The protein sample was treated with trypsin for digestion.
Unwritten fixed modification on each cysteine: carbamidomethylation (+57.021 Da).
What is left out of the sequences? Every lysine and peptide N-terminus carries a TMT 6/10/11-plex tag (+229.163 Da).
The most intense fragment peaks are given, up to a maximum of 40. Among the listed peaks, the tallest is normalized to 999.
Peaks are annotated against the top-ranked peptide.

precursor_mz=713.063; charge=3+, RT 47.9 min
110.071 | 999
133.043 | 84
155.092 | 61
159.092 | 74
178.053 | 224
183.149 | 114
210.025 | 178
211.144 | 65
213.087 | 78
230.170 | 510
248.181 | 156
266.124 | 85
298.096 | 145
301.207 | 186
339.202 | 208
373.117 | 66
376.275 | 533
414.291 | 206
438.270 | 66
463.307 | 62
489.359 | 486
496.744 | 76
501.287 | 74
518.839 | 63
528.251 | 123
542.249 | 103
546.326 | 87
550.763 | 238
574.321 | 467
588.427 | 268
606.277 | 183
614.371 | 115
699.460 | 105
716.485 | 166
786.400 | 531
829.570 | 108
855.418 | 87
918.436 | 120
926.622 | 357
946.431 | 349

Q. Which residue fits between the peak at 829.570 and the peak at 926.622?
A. It works out to 97.052, which fits proline (P) (residue mass 97.053).

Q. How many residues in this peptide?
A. Residues: 14.

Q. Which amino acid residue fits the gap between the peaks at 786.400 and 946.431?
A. Between the peaks lies a gap of 160.031, matching cysteine (C) with carbamidomethylation, for which the residue mass is 160.031.

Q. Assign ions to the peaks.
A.
  376.275 y1 +K
  489.359 y2 +L
  588.427 y3 +V
  716.485 y4 +Q
  829.570 y5 +L
  926.622 y6 +P
  301.207 b1 +A
  414.291 b2 +L
  574.321 b3 +C
  786.400 b5 +PD
  946.431 b6 +C
  542.249 b7²⁺ +H
  606.277 b8²⁺ +Q
  699.460 y4-NH3
  546.326 a3
  918.436 a6
  183.149 PL-CO internal
  211.144 PL internal
  213.087 PD internal
  266.124 HQ internal
  298.096 CH internal
  339.202 QPL internal
  373.117 CPD internal
  438.270 PLQV internal
  110.071 imm H
  133.043 imm C(cam)
  230.170 tag ion

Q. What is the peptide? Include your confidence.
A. ALCPDCHQPLQVLK
Probability correct: 99%

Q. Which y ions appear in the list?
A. y1, y2, y3, y4, y5 and y6.

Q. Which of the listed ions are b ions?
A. b1, b2, b3, b5, b6, b7 and b8.

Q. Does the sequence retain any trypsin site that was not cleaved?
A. Missed sites: 0.